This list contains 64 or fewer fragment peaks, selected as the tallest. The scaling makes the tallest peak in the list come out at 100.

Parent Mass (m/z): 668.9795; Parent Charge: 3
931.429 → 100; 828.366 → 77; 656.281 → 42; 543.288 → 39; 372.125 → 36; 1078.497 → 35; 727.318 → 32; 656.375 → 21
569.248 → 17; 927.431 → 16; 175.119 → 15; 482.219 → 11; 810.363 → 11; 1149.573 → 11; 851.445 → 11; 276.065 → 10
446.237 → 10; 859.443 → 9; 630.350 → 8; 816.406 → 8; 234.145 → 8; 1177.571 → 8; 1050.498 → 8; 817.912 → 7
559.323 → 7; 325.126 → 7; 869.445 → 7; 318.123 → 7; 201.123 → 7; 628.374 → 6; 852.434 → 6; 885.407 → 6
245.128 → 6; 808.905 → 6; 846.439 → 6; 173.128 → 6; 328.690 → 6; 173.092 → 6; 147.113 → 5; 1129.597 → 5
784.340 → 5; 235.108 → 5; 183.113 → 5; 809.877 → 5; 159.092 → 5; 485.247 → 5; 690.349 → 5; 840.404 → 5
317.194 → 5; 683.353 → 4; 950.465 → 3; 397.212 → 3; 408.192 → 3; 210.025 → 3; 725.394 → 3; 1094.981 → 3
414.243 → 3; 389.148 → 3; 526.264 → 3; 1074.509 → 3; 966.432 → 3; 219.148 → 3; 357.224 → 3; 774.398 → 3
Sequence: RGSLELC[+57.0215]DFVTASSFC[+57.0215]R, 99%
Share of listed intensity explained: 71% | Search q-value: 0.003 | Measured neutral mass: 2003.917 Da | Peptide ends: one end was not made by the enzyme | Order taken from the database: R1-L4, F15-C16
Marked peaks:
931.429 → 100 b8; 828.366 → 77 y7; 656.281 → 42 y5; 543.288 → 39 b5; 372.125 → 36 n/a; 1078.497 → 35 b9; 727.318 → 32 y6; 656.375 → 21 b6
569.248 → 17 y4; 927.431 → 16 y8; 175.119 → 15 y1; 482.219 → 11 y3; 810.363 → 11 y7-H2O; 1149.573 → 11 a10; 851.445 → 11 n/a; 276.065 → 10 int(C[+57.0215]D)
446.237 → 10 n/a; 859.443 → 9 n/a; 630.350 → 8 n/a; 816.406 → 8 b7; 234.145 → 8 n/a; 1177.571 → 8 b10; 1050.498 → 8 a9; 817.912 → 7 n/a
559.323 → 7 n/a; 325.126 → 7 n/a; 869.445 → 7 n/a; 318.123 → 7 y2-NH3; 201.123 → 7 int(SL); 628.374 → 6 a6; 852.434 → 6 n/a; 885.407 → 6 n/a
245.128 → 6 n/a; 808.905 → 6 n/a; 846.439 → 6 n/a; 173.128 → 6 int(SL-CO); 328.690 → 6 b6(2+); 173.092 → 6 int(TA); 147.113 → 5 n/a; 1129.597 → 5 n/a
784.340 → 5 n/a; 235.108 → 5 int(SF); 183.113 → 5 int(SL-H2O); 809.877 → 5 n/a; 159.092 → 5 n/a; 485.247 → 5 n/a; 690.349 → 5 n/a; 840.404 → 5 n/a
317.194 → 5 n/a; 683.353 → 4 n/a; 950.465 → 3 n/a; 397.212 → 3 n/a; 408.192 → 3 n/a; 210.025 → 3 n/a; 725.394 → 3 n/a; 1094.981 → 3 n/a
414.243 → 3 b4; 389.148 → 3 int(LC[+57.0215]D); 526.264 → 3 b5-NH3; 1074.509 → 3 y9; 966.432 → 3 n/a; 219.148 → 3 n/a; 357.224 → 3 n/a; 774.398 → 3 n/a

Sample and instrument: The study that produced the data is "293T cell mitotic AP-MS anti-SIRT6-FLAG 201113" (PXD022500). The origin of the sample is Homo sapiens. Sample details: strain: HEK293T; material: cells; treatment: paclitaxel (mitotic arrest); time: mitosis; medium: DMEM with 10% fetal bovine serum; extract: anti-FLAG immunoprecipitation, in-gel digest. For digestion, trypsin was used. MS instrument: Q Exactive HF | fragmentation: HCD.